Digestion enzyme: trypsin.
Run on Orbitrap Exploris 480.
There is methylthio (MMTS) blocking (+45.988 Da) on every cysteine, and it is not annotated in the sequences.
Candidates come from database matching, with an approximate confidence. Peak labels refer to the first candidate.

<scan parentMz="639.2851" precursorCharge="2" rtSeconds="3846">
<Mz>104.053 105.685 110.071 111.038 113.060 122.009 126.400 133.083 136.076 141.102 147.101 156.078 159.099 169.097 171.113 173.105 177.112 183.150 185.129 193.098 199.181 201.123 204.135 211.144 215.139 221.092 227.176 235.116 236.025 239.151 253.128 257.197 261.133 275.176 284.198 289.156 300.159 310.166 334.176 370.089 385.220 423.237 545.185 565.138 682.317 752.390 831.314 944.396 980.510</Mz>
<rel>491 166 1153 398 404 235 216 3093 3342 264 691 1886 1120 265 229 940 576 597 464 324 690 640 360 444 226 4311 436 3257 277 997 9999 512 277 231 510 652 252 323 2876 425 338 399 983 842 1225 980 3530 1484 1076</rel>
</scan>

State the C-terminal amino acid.
Histidine [H].

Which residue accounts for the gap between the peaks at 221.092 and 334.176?
The residue mass of leucine or isoleucine (L/I) is 113.084, which matches the gap of 113.084.

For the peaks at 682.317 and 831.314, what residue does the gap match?
The interval measures 148.997 and matches cysteine (C) with methylthio (MMTS) blocking, residue mass 148.997.

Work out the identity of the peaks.
156.08 y1 +H
253.13 y2 +P
423.24 y4 +GL
682.32 y7 +GSD
831.31 y8 +C
944.40 y9 +L
221.09 b2 +YG
334.18 b3 +L
193.10 a2
171.11 internal-GL
183.15 internal-LP-CO
199.18 internal-LL-CO
211.14 internal-LP
227.18 internal-LL
284.20 internal-GLL
110.07 immonium H
136.08 immonium Y

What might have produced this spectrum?
#1 YGLLCGSDGLPH (99%)

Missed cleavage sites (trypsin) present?
None present.